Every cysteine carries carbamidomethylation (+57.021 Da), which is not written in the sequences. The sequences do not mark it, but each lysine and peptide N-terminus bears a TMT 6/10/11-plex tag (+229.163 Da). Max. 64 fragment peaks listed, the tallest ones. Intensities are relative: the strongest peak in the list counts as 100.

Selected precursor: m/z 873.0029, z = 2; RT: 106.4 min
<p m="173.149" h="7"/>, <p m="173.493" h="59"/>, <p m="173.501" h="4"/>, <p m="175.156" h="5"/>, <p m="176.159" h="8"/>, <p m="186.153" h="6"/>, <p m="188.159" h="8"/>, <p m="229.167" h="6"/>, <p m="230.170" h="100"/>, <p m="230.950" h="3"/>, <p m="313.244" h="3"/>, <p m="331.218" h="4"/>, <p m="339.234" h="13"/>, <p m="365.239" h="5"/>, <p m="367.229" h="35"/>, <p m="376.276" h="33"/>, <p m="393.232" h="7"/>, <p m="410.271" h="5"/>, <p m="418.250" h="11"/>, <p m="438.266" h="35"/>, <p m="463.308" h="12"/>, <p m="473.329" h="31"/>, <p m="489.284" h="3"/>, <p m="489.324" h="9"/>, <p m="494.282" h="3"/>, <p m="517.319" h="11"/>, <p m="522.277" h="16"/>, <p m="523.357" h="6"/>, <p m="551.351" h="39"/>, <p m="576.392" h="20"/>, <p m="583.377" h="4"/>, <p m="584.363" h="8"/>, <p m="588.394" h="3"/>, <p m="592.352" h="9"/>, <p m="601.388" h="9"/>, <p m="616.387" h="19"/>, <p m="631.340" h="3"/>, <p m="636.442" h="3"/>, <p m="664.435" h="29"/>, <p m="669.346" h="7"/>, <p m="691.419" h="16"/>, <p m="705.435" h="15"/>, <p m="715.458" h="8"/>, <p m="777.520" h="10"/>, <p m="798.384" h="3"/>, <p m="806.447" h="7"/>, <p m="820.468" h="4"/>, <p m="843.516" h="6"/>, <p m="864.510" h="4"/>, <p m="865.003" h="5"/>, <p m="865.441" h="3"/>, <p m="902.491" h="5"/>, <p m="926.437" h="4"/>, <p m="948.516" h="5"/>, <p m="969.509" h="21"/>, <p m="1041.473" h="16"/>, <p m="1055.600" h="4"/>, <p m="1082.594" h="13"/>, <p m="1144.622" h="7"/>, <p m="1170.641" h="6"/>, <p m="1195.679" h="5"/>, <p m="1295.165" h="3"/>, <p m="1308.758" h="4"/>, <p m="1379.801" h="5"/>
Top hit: TSVVVQWDQPK
P(correct): 99%
Formula: C74[13C]8H131N17[15N]2O22 | Theoretical neutral mass: 1743.9925 Da | Cleavages seen: 9 of 10 | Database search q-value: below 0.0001 | Measured neutral mass: 1743.991 Da
Peak annotations: whole tag at 230.170; y1 at 376.276; y2 at 473.329; b4 at 616.387; b3 at 517.319; b2 at 418.250; y3 at 601.388; a3 at 489.324; y3-NH3 at 584.363; b5 at 715.458; b8 at 1144.622; b6 at 843.516; y5 at 902.491; y3-H2O at 583.377; b1 at 331.218; a4 at 588.394
Probable co-eluting peptide: HALIIYDDLSK (2+, m/z 873.51): b2 at 438.266; y2 at 463.308; b3 at 551.351; y3 at 576.392; b4 at 664.435; y4 at 691.419; b5 at 777.520; y5 at 806.447; y6 at 969.509; y7 at 1082.594; b8 at 1170.641; y8 at 1195.679; y9 at 1308.758; y10 at 1379.801

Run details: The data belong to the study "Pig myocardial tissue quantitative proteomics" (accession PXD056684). The sample is from Sus scrofa domesticus. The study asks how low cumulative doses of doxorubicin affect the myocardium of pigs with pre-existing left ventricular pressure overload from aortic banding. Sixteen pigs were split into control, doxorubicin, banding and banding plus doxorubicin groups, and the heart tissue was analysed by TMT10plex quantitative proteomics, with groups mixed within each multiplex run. Experimental condition: strain: Large White; material: myocardial tissue. Protease for the digest: trypsin. Fragment spectra were generated by HCD and measured on Orbitrap Fusion.